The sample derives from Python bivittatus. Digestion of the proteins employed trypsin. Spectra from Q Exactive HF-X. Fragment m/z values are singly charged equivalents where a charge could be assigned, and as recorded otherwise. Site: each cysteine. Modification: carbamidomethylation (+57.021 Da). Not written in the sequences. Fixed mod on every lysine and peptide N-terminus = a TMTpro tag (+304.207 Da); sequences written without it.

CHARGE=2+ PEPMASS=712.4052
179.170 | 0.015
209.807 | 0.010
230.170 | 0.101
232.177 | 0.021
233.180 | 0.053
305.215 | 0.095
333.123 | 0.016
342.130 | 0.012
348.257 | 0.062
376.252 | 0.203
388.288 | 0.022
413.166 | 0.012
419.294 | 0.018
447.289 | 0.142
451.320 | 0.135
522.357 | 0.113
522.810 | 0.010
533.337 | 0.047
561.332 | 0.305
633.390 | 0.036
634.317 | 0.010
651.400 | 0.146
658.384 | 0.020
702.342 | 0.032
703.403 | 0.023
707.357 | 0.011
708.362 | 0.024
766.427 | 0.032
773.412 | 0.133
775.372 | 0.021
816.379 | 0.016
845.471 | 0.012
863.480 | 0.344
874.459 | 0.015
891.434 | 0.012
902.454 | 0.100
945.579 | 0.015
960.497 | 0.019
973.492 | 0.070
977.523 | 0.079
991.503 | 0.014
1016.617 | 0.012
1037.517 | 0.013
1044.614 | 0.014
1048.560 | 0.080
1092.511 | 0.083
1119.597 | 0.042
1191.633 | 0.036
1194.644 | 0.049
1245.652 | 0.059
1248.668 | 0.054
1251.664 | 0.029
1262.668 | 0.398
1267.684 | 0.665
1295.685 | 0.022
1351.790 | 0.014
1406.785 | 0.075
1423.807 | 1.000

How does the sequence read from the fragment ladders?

The precursor m/z of 712.4052 at charge 2+ translates to a neutral mass of 1422.796 Da.

y fragments, read from the C-terminus, starting with one water and one proton (19.018):
y1 451.320: +432.302 = K(+304.21)
y2 522.357: +71.037 = A
y3 651.400: +129.043 = E
y4 766.427: +115.027 = D
y5 863.480: +97.053 = P
y6 977.523: +114.043 = N
y7 1048.560: +71.037 = A
What remains between the final y ion and the whole peptide (MH+)? 375.24 = A with the terminal +304.21

The b-ion series, read from the N-terminus, with a start of 1.007 (one proton):
b1 376.252: +375.245 = A with the terminal +304.21
b2 447.289: +71.037 = A
b3 561.332: +114.043 = N
b4 658.384: +97.052 = P
b5 773.412: +115.028 = D
b6 902.454: +129.042 = E
b7 973.492: +71.038 = A
The whole peptide (MH+ - H2O) lies 432.30 above the last b ion, matching K(+304.21)

AANPDEAK matches; calculated mass 1422.796 Da.

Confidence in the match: 0.99
Fragment annotation:
305.215 → tag ion
342.130 → int. PDE
348.257 → a1
376.252 → b1
413.166 → int. PDEA
419.294 → a2
447.289 → b2
451.320 → y1
522.357 → y2
533.337 → a3
561.332 → b3
633.390 → y3-H2O
651.400 → y3
658.384 → b4
703.403 → precursor-H2O(2+)
766.427 → y4
773.412 → b5
845.471 → y5-H2O
863.480 → y5
874.459 → a6
902.454 → b6
960.497 → y6-NH3
973.492 → b7
977.523 → y6
1048.560 → y7
1423.807 → precursor